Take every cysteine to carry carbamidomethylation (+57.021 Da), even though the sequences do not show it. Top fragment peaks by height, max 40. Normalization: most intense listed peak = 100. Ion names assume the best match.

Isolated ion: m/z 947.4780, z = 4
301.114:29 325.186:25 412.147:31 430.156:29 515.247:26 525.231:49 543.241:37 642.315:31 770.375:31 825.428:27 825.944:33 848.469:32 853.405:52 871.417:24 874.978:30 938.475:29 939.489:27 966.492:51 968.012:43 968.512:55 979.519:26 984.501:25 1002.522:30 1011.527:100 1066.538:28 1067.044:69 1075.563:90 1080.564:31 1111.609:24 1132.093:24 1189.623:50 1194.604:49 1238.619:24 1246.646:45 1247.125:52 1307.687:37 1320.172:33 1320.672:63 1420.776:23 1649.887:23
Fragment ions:
848.469 → y8
979.519 → y9
1080.564 → y10
1194.604 → y11
1307.687 → y12
1420.776 → y13
1649.887 → y15
874.978 → y16++
939.489 → y17++
968.012 → y18++
1011.527 → y19++
1075.563 → y20++
1132.093 → y21++
1246.646 → y23++
1320.172 → y24++
430.156 → b4
543.241 → b5
642.315 → b6
770.375 → b8
871.417 → b9
984.501 → b10
1002.522 → y19-H2O++
1066.538 → y20-H2O++
1067.044 → y20-NH3++
412.147 → b4-H2O
525.231 → b5-H2O
853.405 → b9-H2O
966.492 → b10-H2O
515.247 → a5
301.114 → internal GDQ
968.512 → y18++ iso1
1320.672 → y24++ iso1
Rank 1: EGDQIVGATIYFDNLQSGEVTQLLNTMGHHTVGLK at M+1
Conf.: 80%
Also possible: EGDQIVGATIYFDN[+0.9840]LQSGEVTQLLNTMGHHTVGLK [5%]
The 1 Da shift has two readings: isotope or deamidation.
From protein: Neuroblast differentiation-associated protein AHNAK (AHNAK, Q09666) | Location: 51-85 | Measured neutral mass: 3785.883 Da (M+1 peak)

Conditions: The origin of the sample is Homo sapiens. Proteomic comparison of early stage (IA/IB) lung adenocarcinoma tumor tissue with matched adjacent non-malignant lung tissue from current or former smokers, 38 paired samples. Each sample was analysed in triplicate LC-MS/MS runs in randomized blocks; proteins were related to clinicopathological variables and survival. Recorded for this sample: material: lung tissue; clinical group: adjacent non-malignant lung tissue; method: nanoLC-MS/MS, Q Exactive Plus, data-dependent, label-free. Digestion protease: trypsin. These are HCD spectra.